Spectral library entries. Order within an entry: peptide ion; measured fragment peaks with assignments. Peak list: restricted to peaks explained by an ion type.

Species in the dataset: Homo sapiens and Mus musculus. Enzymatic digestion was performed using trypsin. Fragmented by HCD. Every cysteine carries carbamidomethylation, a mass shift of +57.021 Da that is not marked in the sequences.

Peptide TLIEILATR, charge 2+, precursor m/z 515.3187
175.12 17 y1
187.14 100 a2
199.18 32 internal LI-CO
215.14 53 b2
227.18 9 internal LI
243.13 15 internal IE
276.17 6 y2
328.22 6 b3
347.20 10 y3
460.29 18 y4
573.37 36 y5
702.41 67 y6
815.50 88 y7
Probability correct: 99%

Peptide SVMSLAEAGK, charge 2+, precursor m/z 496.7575
129.10 3 y1-H2O
147.11 2 y1
159.11 100 a2
185.13 1 internal LA
186.12 1 y2-H2O
187.11 33 b2
191.08 3 internal MS-CO
201.09 2 internal AE
204.13 6 y2
219.08 4 internal MS
272.12 2 internal AEA
272.16 1 internal SLA
275.17 13 y3
314.15 3 internal MSL-H2O
318.15 2 b3
332.16 2 internal MSL
386.20 3 y4-H2O
401.20 2 internal SLAE
403.20 1 internal MSLA
403.71 1 y8 2+
404.21 7 y4
475.25 14 y5
588.34 10 y6
657.35 1 y7-H2O
675.37 32 y7
788.40 4 y8-H2O
806.41 55 y8
Probability correct: 99%